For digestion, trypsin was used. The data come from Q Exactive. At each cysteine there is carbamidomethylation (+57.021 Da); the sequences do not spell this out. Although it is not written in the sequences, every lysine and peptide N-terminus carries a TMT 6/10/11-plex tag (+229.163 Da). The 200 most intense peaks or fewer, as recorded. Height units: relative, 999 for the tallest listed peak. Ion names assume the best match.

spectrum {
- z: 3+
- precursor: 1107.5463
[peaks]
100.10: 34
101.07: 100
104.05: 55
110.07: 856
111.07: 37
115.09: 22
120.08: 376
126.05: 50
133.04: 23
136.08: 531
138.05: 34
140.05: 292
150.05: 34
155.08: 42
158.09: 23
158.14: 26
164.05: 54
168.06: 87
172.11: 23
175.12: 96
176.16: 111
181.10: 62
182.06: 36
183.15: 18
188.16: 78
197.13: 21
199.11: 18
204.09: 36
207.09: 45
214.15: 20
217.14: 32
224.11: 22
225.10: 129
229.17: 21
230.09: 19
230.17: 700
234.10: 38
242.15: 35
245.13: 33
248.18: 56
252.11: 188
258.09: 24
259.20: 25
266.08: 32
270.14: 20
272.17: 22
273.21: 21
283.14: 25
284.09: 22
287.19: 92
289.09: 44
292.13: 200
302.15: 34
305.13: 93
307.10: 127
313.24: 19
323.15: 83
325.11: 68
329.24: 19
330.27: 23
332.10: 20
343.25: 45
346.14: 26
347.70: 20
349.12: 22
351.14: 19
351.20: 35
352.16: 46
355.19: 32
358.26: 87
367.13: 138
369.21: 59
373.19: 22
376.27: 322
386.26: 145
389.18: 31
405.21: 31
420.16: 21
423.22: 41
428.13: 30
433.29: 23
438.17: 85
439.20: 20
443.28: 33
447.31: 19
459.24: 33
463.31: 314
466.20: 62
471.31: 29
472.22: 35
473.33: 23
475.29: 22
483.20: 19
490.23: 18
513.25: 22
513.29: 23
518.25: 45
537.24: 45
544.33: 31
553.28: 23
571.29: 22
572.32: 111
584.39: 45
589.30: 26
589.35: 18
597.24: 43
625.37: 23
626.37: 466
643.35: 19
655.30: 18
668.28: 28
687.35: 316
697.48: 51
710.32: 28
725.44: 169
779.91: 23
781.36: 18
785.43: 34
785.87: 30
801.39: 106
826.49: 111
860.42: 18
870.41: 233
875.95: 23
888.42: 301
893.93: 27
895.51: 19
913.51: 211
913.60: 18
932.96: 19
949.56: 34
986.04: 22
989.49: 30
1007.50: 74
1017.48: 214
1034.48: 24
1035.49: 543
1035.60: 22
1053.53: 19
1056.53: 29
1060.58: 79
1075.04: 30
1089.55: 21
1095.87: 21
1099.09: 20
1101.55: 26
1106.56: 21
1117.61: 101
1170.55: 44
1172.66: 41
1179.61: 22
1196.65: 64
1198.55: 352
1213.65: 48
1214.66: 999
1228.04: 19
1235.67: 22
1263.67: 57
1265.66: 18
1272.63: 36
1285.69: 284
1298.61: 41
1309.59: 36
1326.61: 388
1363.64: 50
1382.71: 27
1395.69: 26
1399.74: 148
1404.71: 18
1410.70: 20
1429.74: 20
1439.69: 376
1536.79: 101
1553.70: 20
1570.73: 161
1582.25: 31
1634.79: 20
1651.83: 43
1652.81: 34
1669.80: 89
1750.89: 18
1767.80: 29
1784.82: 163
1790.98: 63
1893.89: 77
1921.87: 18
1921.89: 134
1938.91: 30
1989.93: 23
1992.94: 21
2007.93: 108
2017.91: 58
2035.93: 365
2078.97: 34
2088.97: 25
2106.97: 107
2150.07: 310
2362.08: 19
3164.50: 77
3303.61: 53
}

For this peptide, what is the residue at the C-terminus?
Lysine, K.

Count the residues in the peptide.
A total of 26 residues.

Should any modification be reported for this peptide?
No, none.

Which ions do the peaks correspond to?
376.27 y1+, 463.31 y2+, 626.37 y3+, 725.44 y4+, 826.49 y5+, 913.51 y6+, 1060.58 y7+, 1117.61 y8+, 1214.66 y9+, 1285.69 y10+, 643.35 y10++, 1399.74 y11+, 1536.79 y12+, 1651.83 y13+, 1750.89 y14+, 875.95 y14++, 287.19 b1+, 386.26 b2+, 443.28 b3+, 572.32 b4+, 687.35 b5+, 801.39 b6+, 888.42 b7+, 1035.49 b8+, 1198.55 b9+, 1326.61 b10+, 1439.69 b11+, 1570.73 b12+, 1669.80 b13+, 1784.82 b14+, 1921.89 b15+, 2035.93 b16+, 2106.97 b17+, 895.51 y6-H2O+, 1196.65 y9-H2O+, 1382.71 y11-NH3+, 1634.79 y13-NH3+, 932.96 y15-NH3++, 1053.53 y17-NH3++, 870.41 b7-H2O+, 1017.48 b8-H2O+, 1309.59 b10-NH3+, 1553.70 b12-NH3+, 1767.80 b14-NH3+, 2017.91 b16-H2O+, 2088.97 b17-H2O+, 259.20 a1+, 358.26 a2+, 544.33 a4+, 860.42 a7+, 1007.50 a8+, 1298.61 a10+, 1893.89 a15+, 2007.93 a16+, 2078.97 a17+, 1101.55 precursor-H2O+++, 155.08 PG internal, 214.15 QL-CO internal, 217.14 LM-CO internal, 224.11 HN-CO internal, 242.15 QL internal, 245.13 LM internal, 252.11 HN internal, 292.13 YQ internal, 302.15 PGF internal, 323.15 HNA internal, 346.14 MVD internal, 352.16 VDH internal, 367.13 DHN internal, 373.19 QLM internal, 389.18 PGFS internal, 405.21 YQL internal, 438.17 DHNA internal, 439.20 FYQ internal, 466.20 VDHN internal, 483.20 MVDH internal, 490.23 PGFST internal, 589.30 PGFSTV internal, 101.07 imm(Q), 104.05 imm(M), 110.07 imm(H), 120.08 imm(F), 136.08 imm(Y), 230.17 intact tag, 111.07 imm(H) M+1

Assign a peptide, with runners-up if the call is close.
{"GVGEDNSFYQLMVDHNAPGFSTVYSK": "confident, 99%"}